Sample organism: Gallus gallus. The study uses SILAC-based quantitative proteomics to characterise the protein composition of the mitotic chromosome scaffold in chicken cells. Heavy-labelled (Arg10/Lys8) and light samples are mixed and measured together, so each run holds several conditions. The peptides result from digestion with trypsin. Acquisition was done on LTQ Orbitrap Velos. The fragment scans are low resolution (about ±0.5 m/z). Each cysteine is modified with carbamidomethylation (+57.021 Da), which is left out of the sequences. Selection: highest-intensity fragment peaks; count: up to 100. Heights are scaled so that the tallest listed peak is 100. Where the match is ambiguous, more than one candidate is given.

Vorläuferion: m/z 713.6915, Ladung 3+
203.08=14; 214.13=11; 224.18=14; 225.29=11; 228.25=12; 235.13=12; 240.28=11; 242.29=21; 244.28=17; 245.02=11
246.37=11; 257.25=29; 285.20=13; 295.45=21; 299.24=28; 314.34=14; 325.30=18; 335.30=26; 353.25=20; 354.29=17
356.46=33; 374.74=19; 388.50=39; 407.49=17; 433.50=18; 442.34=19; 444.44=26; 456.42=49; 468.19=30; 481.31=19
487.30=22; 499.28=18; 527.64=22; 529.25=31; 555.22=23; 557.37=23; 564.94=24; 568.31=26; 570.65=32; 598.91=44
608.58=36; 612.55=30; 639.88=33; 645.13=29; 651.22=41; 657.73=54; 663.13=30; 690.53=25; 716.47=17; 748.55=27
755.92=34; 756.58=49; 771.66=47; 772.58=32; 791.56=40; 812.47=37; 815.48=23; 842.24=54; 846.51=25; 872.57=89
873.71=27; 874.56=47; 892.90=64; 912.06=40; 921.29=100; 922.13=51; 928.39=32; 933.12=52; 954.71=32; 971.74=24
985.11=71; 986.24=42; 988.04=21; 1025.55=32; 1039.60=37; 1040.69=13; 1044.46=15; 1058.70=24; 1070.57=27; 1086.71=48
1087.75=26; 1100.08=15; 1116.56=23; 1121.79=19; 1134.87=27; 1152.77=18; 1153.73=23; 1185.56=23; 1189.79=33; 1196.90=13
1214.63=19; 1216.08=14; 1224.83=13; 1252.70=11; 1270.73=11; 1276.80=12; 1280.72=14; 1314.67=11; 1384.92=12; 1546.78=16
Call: AVQGTTATSTAATETMENVKK
Match confidence: 0.90
Mods: none
Monoisotopic mass: 2138.0525 Da
Precursor error: +0.1 ppm
Bond coverage: 8 of 20
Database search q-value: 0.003
Protein: TATA-box binding protein associated factor 4 (TAF4, E1BXA9)
Position in protein: 593-613
Precursor neutral mass: 2138.053 Da
Peak annotations:
  748.55 y6
  374.74 y6²⁺
  755.92 y14²⁺
  791.56 y15²⁺
  842.24 y16²⁺
  892.90 y17²⁺
  921.29 y18²⁺
  985.11 y19²⁺
  299.24 b3
  933.12 b19²⁺
  257.25 y2-H2O
  874.56 b18-H2O²⁺
  988.04 b20-H2O²⁺